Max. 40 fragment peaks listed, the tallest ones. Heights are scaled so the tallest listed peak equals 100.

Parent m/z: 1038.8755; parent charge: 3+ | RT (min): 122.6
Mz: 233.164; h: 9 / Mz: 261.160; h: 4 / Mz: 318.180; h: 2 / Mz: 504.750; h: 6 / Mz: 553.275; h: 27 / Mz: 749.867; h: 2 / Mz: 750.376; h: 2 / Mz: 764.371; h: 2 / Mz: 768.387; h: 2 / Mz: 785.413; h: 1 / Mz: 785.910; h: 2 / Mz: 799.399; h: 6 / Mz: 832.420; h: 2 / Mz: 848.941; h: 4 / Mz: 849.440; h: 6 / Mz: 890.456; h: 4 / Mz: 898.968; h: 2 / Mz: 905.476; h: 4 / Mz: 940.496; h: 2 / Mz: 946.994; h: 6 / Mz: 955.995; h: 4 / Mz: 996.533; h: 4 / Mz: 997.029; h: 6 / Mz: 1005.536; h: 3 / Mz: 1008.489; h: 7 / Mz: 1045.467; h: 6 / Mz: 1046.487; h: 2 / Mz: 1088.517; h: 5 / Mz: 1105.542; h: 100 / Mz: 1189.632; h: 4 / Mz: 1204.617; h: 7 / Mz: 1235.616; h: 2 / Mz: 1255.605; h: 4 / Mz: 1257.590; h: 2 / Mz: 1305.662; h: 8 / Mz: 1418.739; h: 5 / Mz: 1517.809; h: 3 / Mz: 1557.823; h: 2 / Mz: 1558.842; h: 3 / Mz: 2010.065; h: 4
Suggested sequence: FIGEQFADHPIKDVVLTVPPFFNQAER (probable, 90%)
Error: +2.3 ppm
Explained intensity: 89%
Bond coverage: 12 of 26
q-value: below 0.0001
Protein: Hypoxia up-regulated protein 1 (NEMVEDRAFT_v1g172038, A7SM46)
Location: 153-179
Organism: Nematostella vectensis
Residues the ladder does not order: F1-I2, E4-H9, P10-I11, K12-D13, P20-F21, F22-R27
Fragment annotation:
a2 233.16
b2 261.16
b3 318.18
y8++ 504.75
y9++ 553.28
b13++ 749.87
y6 764.37
b14++ 799.40
b15++ 848.94
b15++ isotope 849.44
b16++ 905.48
b17-H2O++ 946.99
b17++ 956.00
b18-H2O++ 996.53
b18-NH3++ 997.03
b18++ 1005.54
y8 1008.49
b9 1045.47
y9-NH3 1088.52
y9 1105.54
y10 1204.62
b11 1255.61
y11 1305.66
y12 1418.74
y13 1517.81
b18 2010.07

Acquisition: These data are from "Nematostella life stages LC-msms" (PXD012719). Species sampled: Nematostella vectensis. Digestion: trypsin. Fragmentation: HCD; instrument: Q Exactive.